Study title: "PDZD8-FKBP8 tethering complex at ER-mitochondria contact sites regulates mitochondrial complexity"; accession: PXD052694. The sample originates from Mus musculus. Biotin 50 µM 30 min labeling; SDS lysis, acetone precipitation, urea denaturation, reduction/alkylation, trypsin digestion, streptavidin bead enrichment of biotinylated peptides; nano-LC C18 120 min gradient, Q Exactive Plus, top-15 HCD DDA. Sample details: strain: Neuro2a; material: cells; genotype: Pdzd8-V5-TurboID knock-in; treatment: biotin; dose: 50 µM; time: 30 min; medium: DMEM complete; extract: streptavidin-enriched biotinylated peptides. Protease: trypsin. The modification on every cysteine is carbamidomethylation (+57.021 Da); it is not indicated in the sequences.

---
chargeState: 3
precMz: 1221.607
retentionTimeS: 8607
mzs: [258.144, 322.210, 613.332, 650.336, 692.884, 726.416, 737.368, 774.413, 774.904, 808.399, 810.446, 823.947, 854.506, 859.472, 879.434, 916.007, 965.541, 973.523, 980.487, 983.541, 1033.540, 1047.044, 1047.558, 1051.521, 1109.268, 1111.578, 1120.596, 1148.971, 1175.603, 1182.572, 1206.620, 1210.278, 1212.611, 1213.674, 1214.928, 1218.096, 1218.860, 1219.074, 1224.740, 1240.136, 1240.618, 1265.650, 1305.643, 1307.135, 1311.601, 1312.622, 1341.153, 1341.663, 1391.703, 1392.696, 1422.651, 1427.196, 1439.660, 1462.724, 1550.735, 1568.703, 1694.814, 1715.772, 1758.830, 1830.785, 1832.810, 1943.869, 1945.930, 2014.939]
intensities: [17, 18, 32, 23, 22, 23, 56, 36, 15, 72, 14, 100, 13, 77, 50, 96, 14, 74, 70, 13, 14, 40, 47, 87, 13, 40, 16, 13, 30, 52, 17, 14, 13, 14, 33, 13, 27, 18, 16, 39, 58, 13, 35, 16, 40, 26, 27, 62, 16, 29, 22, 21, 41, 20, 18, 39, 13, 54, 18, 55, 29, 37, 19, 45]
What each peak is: 650.336 -> y6 | 737.368 -> y7 | 808.399 -> y8 | 879.434 -> y9 | 980.487 -> y10 | 1051.521 -> y11 | 1832.810 -> y17 | 613.332 -> b5 | 726.416 -> b6 | 854.506 -> b7 | 983.541 -> b8 | 1224.740 -> b10 | 692.884 -> b11++ | 774.413 -> b12++ | 823.947 -> b13++ | 859.472 -> b14++ | 916.007 -> b15++ | 973.523 -> b16++ | 1047.044 -> b17++ | 1111.578 -> b18++ | 1392.696 -> b23++ | 1550.735 -> b27++ | 1758.830 -> b31++ | 258.144 -> y2-H2O | 965.541 -> b8-H2O
Call: EIVRDIKEKLCYVALDFENEM(ox)ATAASSSSLEK (99%)
Share of listed intensity explained: 50% | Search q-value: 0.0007 | Measured neutral mass: 3661.799 Da